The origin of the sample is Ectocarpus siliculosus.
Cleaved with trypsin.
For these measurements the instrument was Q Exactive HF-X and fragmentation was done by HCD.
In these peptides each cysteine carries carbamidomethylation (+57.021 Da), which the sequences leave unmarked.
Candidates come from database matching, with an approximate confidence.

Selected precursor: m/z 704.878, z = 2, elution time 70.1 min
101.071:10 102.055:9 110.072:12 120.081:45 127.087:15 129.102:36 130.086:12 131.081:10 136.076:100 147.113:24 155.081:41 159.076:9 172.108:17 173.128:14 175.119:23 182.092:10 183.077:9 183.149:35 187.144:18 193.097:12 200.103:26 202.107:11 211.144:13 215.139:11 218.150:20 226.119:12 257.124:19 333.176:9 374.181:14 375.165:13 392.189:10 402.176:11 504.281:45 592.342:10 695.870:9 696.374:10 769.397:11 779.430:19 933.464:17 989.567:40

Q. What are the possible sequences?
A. QAGYPIGLYLDAK, high

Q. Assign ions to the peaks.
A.
mz,ion
147.11,y(1)+
218.15,y(2)+
333.18,y(3)+
779.43,y(7)+
989.57,y(9)+
200.10,b(2)+
257.12,b(3)+
129.10,y(1)-H2O+
130.09,y(1)-NH3+
182.09,b(2)-H2O+
183.08,b(2)-NH3+
402.18,b(4)-H2O+
101.07,a(1)+
172.11,a(2)+
695.87,precursor-H2O++
183.15,int(PI-CO)
211.14,int(PI)
136.08,imm(Y)
696.37,precursor-H2O++ isotope

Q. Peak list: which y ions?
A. y1, y2, y3, y7 and y9.

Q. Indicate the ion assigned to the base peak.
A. The identity of the m/z 136.076 peak is imm(Y): the immonium ion of tyrosine.

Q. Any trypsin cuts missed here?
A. No site was missed.